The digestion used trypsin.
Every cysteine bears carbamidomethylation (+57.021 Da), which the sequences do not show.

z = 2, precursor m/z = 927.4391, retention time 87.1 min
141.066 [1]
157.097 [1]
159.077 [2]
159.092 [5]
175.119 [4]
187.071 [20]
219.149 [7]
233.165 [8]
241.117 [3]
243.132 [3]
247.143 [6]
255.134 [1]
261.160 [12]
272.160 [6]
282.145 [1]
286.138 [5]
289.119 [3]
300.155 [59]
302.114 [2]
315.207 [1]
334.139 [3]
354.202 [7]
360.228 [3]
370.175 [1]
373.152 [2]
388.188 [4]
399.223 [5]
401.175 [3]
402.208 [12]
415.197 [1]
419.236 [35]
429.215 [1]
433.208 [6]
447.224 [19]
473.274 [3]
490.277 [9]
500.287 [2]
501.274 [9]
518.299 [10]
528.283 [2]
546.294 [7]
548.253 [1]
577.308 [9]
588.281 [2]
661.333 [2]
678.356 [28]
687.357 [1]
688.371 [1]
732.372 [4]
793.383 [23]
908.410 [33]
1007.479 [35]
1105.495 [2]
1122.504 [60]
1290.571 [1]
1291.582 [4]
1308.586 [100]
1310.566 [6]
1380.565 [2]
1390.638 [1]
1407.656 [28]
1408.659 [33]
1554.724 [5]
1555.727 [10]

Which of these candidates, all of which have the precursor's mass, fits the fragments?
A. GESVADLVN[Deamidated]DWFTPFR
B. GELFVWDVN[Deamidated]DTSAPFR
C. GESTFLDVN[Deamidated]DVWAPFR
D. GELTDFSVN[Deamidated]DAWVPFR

B, GELFVWDVN[Deamidated]DTSAPFR.

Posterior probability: 0.99
Fragment assignments: 175.119 [y1]; 419.236 [y3]; 490.277 [y4]; 577.308 [y5]; 678.356 [y6]; 793.383 [y7]; 908.410 [y8]; 1007.479 [y9]; 1122.504 [y10]; 1308.586 [y11]; 1407.656 [y12]; 1554.724 [y13]; 187.071 [b2]; 300.155 [b3]; 447.224 [b4]; 546.294 [b5]; 732.372 [b6]; 661.333 [y6-NH3]; 1290.571 [y11-H2O]; 1390.638 [y12-NH3]; 282.145 [b3-H2O]; 429.215 [b4-H2O]; 528.283 [b5-H2O]; 159.077 [a2]; 272.160 [a3]; 518.299 [a5]; 219.149 [internal-FV-CO]; 233.165 [internal-LF-CO]; 243.132 [internal-EL]; 247.143 [internal-FV]; 261.160 [internal-LF]; 302.114 [internal-WD]; 360.228 [internal-LFV]; 548.253 [internal-FVWD]; 159.092 [immonium W]; 1408.659 [y12 isotope]